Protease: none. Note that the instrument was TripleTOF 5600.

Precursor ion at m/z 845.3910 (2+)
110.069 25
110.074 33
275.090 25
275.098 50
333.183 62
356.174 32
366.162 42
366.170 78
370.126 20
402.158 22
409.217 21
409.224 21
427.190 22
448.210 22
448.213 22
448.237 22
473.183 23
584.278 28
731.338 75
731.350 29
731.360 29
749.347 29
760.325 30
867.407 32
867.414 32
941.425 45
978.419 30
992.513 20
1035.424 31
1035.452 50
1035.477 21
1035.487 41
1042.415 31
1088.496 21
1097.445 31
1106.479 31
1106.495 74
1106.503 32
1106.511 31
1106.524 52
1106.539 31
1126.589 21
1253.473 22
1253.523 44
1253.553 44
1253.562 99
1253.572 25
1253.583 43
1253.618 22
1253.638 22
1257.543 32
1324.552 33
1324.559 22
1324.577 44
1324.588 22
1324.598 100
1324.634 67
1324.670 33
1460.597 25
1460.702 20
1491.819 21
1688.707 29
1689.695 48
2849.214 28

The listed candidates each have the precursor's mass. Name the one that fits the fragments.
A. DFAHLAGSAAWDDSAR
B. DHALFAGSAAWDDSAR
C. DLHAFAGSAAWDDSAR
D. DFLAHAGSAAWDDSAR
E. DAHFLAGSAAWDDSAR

C.

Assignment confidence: very high
Matched peaks: 333.183 is y3; 448.213 is y4; 749.347 is y6; 978.419 is y9; 1035.452 is y10; 1106.479 is y11; 1253.553 is y12; 1324.588 is y13; 731.338 is y14²⁺; 366.170 is b3; 584.278 is b5; 941.425 is b10; 1088.496 is y11-H2O; 356.174 is HAF internal; 110.069 is imm H